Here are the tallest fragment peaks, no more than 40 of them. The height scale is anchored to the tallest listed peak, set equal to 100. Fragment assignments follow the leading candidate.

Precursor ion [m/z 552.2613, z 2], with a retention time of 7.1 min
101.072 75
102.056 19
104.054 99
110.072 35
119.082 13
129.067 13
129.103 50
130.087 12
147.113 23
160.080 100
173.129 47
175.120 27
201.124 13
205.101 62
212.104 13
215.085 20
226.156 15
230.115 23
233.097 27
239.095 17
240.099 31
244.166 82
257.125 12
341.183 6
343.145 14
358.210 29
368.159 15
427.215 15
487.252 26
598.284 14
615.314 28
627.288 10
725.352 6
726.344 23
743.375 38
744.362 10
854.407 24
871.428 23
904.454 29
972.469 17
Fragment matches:
| m/z | ion |
|---|---|
| 147.113 | y(1) +K |
| 244.166 | y(2) +P |
| 358.210 | y(3) +N |
| 487.252 | y(4) +E |
| 615.314 | y(5) +Q |
| 743.375 | y(6) +Q |
| 871.428 | y(7) +Q |
| 972.469 | y(8) +T |
| 233.097 | b(2) +MT |
| 129.103 | y(1)-H2O |
| 130.087 | y(1)-NH3 |
| 226.156 | y(2)-H2O |
| 341.183 | y(3)-NH3 |
| 598.284 | y(5)-NH3 |
| 725.352 | y(6)-H2O |
| 726.344 | y(6)-NH3 |
| 854.407 | y(7)-NH3 |
| 427.215 | y(7)-H2O 2+ |
| 215.085 | b(2)-H2O |
| 343.145 | b(3)-H2O |
| 205.101 | a(2) |
| 212.104 | internal NP |
| 230.115 | internal TQ |
| 257.125 | internal QQ |
| 101.072 | imm. Q |
| 102.056 | imm. E |
| 104.054 | imm. M |
Peptide: MTQQQENPK
Conf.: near certain
Modifications: none; Theoretical neutral mass: 1102.5077 Da; Mass error: +0.3 ppm; Share of listed intensity explained: 69%; Cleavages seen: 8 of 8; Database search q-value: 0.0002; Protein match: Protein flightless-1 homolog (FLII, Q13045); Observed mass: 1102.508 Da

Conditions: The sample analysed here came from Homo sapiens. Experimental condition: strain: HEK293T; material: cell lysate; genotype: transient expression of GFP-TLNRD1; treatment: GFP-TLNRD1 bait; medium: DMEM with 10% fetal bovine serum; extract: GFP-Trap pulldown. Protease for the digest: trypsin. The instrument was Orbitrap Fusion Lumos, and the fragmentation method was HCD.